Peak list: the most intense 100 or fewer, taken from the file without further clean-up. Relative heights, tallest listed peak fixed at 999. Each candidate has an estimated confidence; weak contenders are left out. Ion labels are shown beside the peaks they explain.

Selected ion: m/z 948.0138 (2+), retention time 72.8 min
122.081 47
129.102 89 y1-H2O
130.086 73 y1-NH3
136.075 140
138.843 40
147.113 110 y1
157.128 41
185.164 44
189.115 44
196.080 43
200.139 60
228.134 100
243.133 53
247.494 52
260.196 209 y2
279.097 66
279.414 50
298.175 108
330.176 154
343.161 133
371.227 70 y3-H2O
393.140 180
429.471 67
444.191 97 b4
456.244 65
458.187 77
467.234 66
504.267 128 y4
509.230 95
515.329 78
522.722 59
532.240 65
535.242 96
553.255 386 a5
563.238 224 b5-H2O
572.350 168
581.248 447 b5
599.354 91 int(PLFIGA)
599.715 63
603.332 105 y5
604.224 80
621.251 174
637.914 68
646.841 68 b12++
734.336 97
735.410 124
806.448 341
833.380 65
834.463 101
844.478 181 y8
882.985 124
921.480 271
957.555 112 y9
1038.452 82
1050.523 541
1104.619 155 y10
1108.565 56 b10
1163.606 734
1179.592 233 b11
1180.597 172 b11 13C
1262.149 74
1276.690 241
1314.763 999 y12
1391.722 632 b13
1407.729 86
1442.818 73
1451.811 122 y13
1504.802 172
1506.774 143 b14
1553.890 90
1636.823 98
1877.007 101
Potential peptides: {"MPNTHPLFIGAIVDEIK": 0.90}
Formula: C87H139N21O24S
Protein match: Coproporphyrin III ferrochelatase (cpfC, P64124)
Position in protein: 288-304
Organism: Staphylococcus aureus
Precursor neutral mass: 1894.013 Da
Residues whose order the peaks leave open: M1-T4, P6-L7

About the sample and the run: Species: Staphylococcus aureus. Insoluble protein fraction digested with trypsin by microwave-assisted digestion (60°C, 30 min), dried, dissolved in 0.1% formic acid; nanoAcquity UPLC coupled to Q Exactive, HCD fragmentation. Conditions of this sample: extract: insoluble protein fraction, trypsin digest. Digestion protease: trypsin. Instrument for these spectra: Q Exactive.